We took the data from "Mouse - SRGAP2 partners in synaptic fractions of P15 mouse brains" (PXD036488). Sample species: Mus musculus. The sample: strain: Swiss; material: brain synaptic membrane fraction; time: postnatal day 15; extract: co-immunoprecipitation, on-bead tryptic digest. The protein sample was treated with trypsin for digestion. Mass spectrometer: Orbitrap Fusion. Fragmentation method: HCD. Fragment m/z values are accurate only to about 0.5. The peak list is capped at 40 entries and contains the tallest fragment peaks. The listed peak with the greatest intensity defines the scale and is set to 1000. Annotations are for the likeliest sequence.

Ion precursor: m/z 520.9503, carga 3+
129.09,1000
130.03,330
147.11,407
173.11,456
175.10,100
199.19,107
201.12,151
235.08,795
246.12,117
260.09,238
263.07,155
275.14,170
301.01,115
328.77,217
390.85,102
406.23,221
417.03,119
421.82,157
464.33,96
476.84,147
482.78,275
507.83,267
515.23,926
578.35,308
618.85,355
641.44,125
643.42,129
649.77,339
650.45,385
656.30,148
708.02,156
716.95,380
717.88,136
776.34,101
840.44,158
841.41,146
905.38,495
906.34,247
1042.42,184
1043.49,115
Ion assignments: 147.11: y1 | 275.14: y2 | 406.23: y3 | 260.09: y4(2+) | 656.30: y5 | 328.77: y5(2+) | 649.77: y10(2+) | 482.78: y11(3+) | 263.07: b2 | 776.34: b6 | 905.38: b7 | 1042.42: b8 | 578.35: b9(2+) | 708.02: b11(2+) | 129.09: y1-H2O | 235.08: a2 | 906.34: b7 13C | 1043.49: b8 13C
Putative IDs: {"DFLRPFEHIMKK": "very high"}
Molecular formula: C73H113N19O17S | Monoisotopic mass: 1559.8283 Da | Cleavages seen: 8 of 11 | Taxon: Mus musculus | Residues the ladder does not order: L3-F6